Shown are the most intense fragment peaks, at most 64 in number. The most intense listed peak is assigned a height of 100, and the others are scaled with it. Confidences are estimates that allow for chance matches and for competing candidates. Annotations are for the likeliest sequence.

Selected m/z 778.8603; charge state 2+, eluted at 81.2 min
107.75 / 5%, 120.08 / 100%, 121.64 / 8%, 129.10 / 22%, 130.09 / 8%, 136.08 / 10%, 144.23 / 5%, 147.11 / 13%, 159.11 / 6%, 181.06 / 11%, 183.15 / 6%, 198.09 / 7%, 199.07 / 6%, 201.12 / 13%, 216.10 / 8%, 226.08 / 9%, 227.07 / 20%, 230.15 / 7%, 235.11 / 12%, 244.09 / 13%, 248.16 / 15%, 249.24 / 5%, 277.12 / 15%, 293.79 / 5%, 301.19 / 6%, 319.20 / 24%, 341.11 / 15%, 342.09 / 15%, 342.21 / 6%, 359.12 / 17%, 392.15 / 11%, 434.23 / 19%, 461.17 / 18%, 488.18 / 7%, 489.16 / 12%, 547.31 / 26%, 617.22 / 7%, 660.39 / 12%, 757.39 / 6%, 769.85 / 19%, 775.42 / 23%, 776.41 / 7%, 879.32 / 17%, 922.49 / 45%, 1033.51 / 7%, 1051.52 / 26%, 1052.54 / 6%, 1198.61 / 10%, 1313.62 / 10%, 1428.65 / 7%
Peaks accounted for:
y(1) +K 147.11
y(2) +T 248.16
y(3) +A 319.20
y(4) +D 434.23
y(5) +L 547.31
y(6) +I 660.39
y(7) +D 775.42
y(8) +F 922.49
y(9) +E 1051.52
y(10) +F 1198.61
y(11) +D 1313.62
y(12) +D 1428.65
b(2) +QD 244.09
b(3) +D 359.12
y(1)-H2O 129.10
y(1)-NH3 130.09
y(2)-H2O 230.15
y(3)-H2O 301.19
y(9)-H2O 1033.51
b(2)-H2O 226.08
b(2)-NH3 227.07
b(3)-H2O 341.11
b(3)-NH3 342.09
b(4)-H2O 488.18
b(4)-NH3 489.16
b(5)-H2O 617.22
b(7)-H2O 879.32
a(2) 216.10
p-H2O++ 769.85
int(FE) 277.12
int(DIL) 342.21
int(DFE) 392.15
imm F 120.08
Proposed peptides:
- QDDFEFDILDATK [confident]
Modified residues: none
Elemental formula: C69H101N15O26
Monoisotopic mass: 1555.7042 Da
Error: +1.2 ppm
Bond coverage: 12 of 12
From protein: Catalase (ASPBRDRAFT_130627, A0A1L9UD77)
Protein positions: 311-323
Organism: Aspergillus brasiliensis
Neutral mass: 1555.706 Da
Residues whose order the peaks leave open: none

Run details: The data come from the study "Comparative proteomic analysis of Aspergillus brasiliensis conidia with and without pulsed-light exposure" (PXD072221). The sample material stems from Aspergillus brasiliensis CBS 101740. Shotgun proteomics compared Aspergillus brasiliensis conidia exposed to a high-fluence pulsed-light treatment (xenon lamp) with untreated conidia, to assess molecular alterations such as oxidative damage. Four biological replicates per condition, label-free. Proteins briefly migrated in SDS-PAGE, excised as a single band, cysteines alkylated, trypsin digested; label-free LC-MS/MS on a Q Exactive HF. Conditions of this sample: strain: CBS 101740; material: conidia; treatment: untreated control; dose: 0 J/cm2. Proteolysis was carried out with trypsin. Instrument used: Q Exactive HF.